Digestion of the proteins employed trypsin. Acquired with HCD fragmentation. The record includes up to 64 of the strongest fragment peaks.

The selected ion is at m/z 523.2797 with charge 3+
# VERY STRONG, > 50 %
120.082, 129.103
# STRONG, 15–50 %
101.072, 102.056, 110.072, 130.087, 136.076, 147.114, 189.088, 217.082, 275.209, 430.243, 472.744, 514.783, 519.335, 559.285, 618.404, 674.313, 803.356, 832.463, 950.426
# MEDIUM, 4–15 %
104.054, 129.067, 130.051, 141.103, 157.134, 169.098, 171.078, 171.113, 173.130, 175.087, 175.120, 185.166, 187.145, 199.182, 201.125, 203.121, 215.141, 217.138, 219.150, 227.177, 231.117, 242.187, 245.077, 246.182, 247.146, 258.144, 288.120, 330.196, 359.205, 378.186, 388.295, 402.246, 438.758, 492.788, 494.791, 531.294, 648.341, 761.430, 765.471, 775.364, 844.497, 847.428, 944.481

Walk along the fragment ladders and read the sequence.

Neutral mass 1566.817 Da (precursor m/z 523.2797, 3+).

Stepping through the y ions from the C-terminus, beginning from water plus a proton (19.018):
y1 147.114: +128.096 = K
y2 275.209: +128.095 = K
y3 388.295: +113.086 = L/I
y4 519.335: +131.040 = M
y5 618.404: +99.069 = V
y6 765.471: +147.067 = F
From the last y ion to the intact peptide (MH+): 802.35 = an unresolved gap

Here is the b series, read from the N-terminus and starting from a proton (1.007):
b? 359.205: +358.198 = an unresolved gap
b? 430.243: +71.038 = A
b? 559.285: +129.042 = E
b? 674.313: +115.028 = possibly D
b? 803.356: +129.043 = E
b? 950.426: +147.070 = F

Combined: [gap 358.198]AE[gap 115.028]EFVMLKK. These steps give only the mass of each gap. Leu and Ile weigh the same, so both are written L.

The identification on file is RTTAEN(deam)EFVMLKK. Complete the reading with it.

The gap of 358.198 is RTT, calculated 358.196.
The gap of 115.028 is N(deam), calculated 115.027.
Its calculated mass is 1566.808 Da, and the precursor gives 1566.817.

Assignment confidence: 99%
Marked peaks: 120.082 (Imm-F), 129.103 (y1-18), 674.313 (b6), 102.056 (Imm-E), 803.356 (b7), 147.114 (y1), 519.335 (y4), 430.243 (b4), 217.082 (int. EN(deam)-28), 618.404 (y5), 559.285 (b5), 130.087 (y1-17), 275.209 (y2), 950.426 (b8), 242.187 (int. LK), 245.077 (int. EN(deam)), 765.471 (y6), 388.295 (y3), 231.117 (int. VM), 104.054 (Imm-M), 219.150 (int. FV-28), 203.121 (int. VM-28), 359.205 (b3), 531.294 (a5), 775.364 (a7), 247.146 (int. FV), 438.758 (y7-18^2), 378.186 (int. FVM), 402.246 (a4)